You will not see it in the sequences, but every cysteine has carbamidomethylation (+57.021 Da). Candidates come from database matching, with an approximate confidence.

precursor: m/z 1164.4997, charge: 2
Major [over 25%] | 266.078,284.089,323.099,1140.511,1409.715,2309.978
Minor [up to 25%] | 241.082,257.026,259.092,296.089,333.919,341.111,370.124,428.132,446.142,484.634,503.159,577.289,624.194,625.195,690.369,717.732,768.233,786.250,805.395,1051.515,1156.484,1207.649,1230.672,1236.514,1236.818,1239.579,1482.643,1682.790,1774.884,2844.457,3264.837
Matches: {"EEEEESLNEVGYDDIGGCRK": 0.90}
Calculated monoisotopic mass: 2326.9859 Da
Precursor error: -0.5 ppm
Share of listed intensity explained: 17%
Protein's organism: Nematostella vectensis
Measured neutral mass: 2326.985 Da
Ion assignments: 1140.511: y10 | 690.369: y6 | 1482.643: y13 | 1682.790: y15 | 370.124: b3-H2O | 805.395: y7 | 1239.579: y11 | 577.289: y5 | 241.082: b2-H2O | 259.092: b2

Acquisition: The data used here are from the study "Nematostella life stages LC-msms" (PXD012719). Material from Nematostella vectensis was analysed. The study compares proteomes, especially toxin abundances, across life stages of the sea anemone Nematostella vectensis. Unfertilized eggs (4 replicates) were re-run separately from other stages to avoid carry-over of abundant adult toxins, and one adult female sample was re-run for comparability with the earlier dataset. Protease used: trypsin. Measurements were performed with Q Exactive as the instrument. These are deconvoluted peaks, so an ion of higher charge, the precursor included, can appear at its 1+ m/z.